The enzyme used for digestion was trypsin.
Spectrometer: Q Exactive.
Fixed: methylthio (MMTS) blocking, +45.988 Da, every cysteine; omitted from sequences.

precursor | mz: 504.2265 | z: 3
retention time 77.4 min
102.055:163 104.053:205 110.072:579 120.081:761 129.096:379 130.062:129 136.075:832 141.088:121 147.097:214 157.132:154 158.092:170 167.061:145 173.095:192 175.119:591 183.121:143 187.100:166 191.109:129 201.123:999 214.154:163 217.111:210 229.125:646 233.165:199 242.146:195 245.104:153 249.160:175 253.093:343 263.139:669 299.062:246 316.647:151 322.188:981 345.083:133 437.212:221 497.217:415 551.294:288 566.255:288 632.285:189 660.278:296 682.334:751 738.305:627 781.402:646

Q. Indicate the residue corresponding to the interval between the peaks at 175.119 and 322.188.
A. The observed gap, 147.069, agrees with the residue mass of phenylalanine (F), 147.068.

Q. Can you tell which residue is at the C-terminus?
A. Arginine (R)

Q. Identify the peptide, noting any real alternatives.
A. {"MLHDYIGDEDFR": "confident"}

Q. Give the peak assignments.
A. 175.12 (y1+) | 322.19 (y2+) | 437.21 (y3+) | 566.26 (y4+) | 738.31 (y6+) | 497.22 (b4+) | 660.28 (b5+) | 158.09 (y1-NH3+) | 632.29 (a5+) | 253.09 (HD internal) | 102.06 (E immonium) | 104.05 (M immonium) | 110.07 (H immonium) | 120.08 (F immonium) | 136.08 (Y immonium)

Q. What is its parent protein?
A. Aminopeptidase (NPEPPS, A0A8V0ZZ05), residues 403 to 414 (other genes whose proteins hold it: 1).

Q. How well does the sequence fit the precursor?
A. Since the calculated m/z is 504.2259, the error works out to +1.2 ppm.